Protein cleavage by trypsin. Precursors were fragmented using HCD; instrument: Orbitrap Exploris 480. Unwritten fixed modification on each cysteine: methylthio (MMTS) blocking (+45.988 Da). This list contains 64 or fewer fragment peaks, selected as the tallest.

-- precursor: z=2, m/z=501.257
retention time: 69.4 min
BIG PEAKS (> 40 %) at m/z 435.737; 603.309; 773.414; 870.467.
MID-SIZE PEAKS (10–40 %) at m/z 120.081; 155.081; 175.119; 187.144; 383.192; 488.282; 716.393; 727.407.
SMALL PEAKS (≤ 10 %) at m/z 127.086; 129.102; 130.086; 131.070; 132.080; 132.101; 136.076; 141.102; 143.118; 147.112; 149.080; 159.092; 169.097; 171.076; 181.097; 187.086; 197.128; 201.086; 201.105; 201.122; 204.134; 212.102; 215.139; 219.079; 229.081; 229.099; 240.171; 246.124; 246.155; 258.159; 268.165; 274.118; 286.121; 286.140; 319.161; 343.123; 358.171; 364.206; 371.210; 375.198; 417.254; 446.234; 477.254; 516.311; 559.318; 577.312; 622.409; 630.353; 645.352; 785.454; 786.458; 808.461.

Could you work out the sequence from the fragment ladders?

A neutral mass of 1000.499 Da follows from the precursor at m/z 501.257 with charge 2+.

Beginning at water plus a proton (19.018), read the y ions from the C-terminus:
y1 175.119: +156.101 = R
y3 375.198: +200.079 = a gap (could be A + E, in either order)
y4 488.282: +113.084 = L/I
y5 603.309: +115.027 = D
y6 716.393: +113.084 = L/I
y7 773.414: +57.021 = G
y8 870.467: +97.053 = P
Final y -> MH+: 131.04 = M

Stepping through the b ions from the N-terminus, beginning from a proton (1.007):
b2 229.099: +228.092 = a gap (could be D + L/I, or E + V, or M + P, or N + N, in either order)
b3 286.121: +57.022 = G

What the steps support is MPGLDL[200.079]R; they leave the rest open. Any L could be I.

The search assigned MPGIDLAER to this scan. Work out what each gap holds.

Gap 200.079 -> AE (200.080)
Calculated mass 1000.501 Da; observed 1000.499 Da.

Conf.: firm, 99%
Ion assignments: 175.119 is y1, 375.198 is y3, 488.282 is y4, 603.309 is y5, 716.393 is y6, 773.414 is y7, 870.467 is y8, 435.737 is y8²⁺, 229.099 is b2, 286.121 is b3, 358.171 is y3-NH3, 201.105 is a2, 127.086 is PG-CO internal, 155.081 is PG internal, 201.086 is AE internal, 268.165 is PGI internal, 286.140 is GID internal, 383.192 is PGID internal